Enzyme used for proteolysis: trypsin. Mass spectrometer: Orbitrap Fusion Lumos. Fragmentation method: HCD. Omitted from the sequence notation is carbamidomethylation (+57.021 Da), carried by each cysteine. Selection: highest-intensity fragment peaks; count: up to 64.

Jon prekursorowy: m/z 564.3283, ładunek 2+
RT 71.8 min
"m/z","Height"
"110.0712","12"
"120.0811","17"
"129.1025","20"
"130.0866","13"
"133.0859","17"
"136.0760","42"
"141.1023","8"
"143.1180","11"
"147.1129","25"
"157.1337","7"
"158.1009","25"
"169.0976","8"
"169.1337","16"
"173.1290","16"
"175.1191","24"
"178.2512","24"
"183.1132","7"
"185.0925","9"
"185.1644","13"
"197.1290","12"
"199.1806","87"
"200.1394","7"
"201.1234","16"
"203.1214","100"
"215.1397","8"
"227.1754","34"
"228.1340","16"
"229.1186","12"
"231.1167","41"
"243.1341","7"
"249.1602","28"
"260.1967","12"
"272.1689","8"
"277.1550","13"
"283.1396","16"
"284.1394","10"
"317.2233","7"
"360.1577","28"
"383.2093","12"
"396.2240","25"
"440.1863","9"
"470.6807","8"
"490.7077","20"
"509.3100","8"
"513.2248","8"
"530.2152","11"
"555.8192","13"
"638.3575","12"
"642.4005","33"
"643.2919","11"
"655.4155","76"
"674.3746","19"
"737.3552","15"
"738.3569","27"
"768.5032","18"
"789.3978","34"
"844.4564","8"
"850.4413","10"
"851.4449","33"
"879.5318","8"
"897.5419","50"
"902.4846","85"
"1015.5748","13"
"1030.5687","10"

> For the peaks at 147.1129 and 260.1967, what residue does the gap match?
The residue matching the gap of 113.0838 is leucine or isoleucine (L/I), residue mass 113.0841.

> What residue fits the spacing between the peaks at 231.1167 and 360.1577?
The interval measures 129.0410 and matches glutamate (E), residue mass 129.0426.

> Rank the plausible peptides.
MVELPANLIK, 0.99

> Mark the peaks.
{"129.1025": "y1-H2O+", "130.0866": "y1-NH3+", "147.1129": "y1+", "203.1214": "a2+", "231.1167": "b2+", "260.1967": "y2+", "283.1396": "internal-PAN", "360.1577": "b3+", "396.2240": "internal-LPAN", "509.3100": "internal-PANLI", "555.8192": "p-NH3++", "655.4155": "y6+", "738.3569": "b7-NH3+", "768.5032": "y7+", "879.5318": "y8-H2O+", "897.5419": "y8+"}

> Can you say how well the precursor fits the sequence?
0.0 ppm, based on a calculated m/z of 564.3283.

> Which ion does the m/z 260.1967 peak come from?
m/z: 260.1967 | Ion: y2+ | Description: the last 2 residues (IK), charge 1+

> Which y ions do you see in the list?
y1, y2, y6, y7 and y8.

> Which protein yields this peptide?
Sugar fermentation stimulation protein homolog (sfsA, Q2RLC7), residues 1 to 10 (other genes whose proteins hold it: 1).